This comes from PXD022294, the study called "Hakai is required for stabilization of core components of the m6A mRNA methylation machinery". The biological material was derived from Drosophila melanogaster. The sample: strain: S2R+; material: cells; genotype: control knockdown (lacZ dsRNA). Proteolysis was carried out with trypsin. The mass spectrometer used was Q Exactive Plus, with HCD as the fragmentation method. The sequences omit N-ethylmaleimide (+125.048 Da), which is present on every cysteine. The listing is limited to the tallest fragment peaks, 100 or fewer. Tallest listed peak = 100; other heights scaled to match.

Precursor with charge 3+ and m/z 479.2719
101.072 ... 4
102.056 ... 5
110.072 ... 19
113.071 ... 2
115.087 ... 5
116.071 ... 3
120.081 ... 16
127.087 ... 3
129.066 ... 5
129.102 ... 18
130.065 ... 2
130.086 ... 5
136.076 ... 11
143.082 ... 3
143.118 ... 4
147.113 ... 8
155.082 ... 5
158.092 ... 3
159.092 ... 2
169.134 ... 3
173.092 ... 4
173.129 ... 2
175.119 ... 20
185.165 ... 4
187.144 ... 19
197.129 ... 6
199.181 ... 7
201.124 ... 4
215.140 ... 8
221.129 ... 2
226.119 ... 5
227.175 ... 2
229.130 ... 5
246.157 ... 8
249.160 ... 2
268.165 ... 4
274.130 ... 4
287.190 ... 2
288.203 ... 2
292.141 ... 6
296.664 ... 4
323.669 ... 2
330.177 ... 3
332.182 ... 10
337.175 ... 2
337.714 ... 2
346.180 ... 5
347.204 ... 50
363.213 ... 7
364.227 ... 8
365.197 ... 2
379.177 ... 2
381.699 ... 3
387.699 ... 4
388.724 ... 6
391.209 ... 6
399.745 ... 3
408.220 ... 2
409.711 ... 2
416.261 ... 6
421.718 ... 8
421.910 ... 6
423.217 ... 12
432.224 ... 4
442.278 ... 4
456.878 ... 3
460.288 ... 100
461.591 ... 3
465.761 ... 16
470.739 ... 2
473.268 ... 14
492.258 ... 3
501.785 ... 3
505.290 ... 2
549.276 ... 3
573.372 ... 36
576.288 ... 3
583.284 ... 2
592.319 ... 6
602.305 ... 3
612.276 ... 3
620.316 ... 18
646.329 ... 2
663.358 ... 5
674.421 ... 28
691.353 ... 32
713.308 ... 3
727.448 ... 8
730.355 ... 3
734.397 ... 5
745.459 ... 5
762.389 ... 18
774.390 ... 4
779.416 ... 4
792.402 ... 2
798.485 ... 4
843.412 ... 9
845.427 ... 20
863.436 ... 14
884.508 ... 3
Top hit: GPHVTGAAATLLTAR - very high, 99%
Modifications: none
Formula: C62H106N20O19
Error: -0.3 ppm
Bond coverage: 13 of 14
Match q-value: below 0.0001
Neutral mass: 1434.794 Da
Explained peaks: 101.072 [internal GA-CO], 110.072 [imm(H)], 115.087 [internal AA-CO], 127.087 [a2], 129.066 [internal GA], 143.082 [internal AA], 155.082 [b2], 158.092 [y1-NH3], 173.092 [internal AT], 173.129 [internal VT-CO], 175.119 [y1], 187.144 [internal TL-CO], 197.129 [internal TL-H2O], 199.181 [internal LL-CO], 201.124 [internal VT], 215.140 [internal TL], 227.175 [internal LL], 229.130 [y2-NH3], 246.157 [y2], 274.130 [b3-H2O], 287.190 [y5(2+)], 292.141 [b3], 330.177 [y3-NH3], 337.175 [b8-H2O(2+)], 337.714 [y6(2+)], 346.180 [b8(2+)], 347.204 [y3], 363.213 [a4], 364.227 [y7-H2O(2+)], 381.699 [b9(2+)], 391.209 [b4], 399.745 [y8-H2O(2+)], 423.217 [b10-H2O(2+)], 432.224 [b10(2+)], 442.278 [y4-H2O], 460.288 [y4], 473.268 [precursor-H2O(3+)], 492.258 [b5], 549.276 [b6], 573.372 [y5], 592.319 [a7], 602.305 [b7-H2O], 620.316 [b7], 663.358 [a8], 674.421 [y6], 691.353 [b8], 727.448 [y7-H2O], 734.397 [a9], 745.459 [y7], 762.389 [b9], 798.485 [y8-H2O], 845.427 [b10-H2O], 863.436 [b10]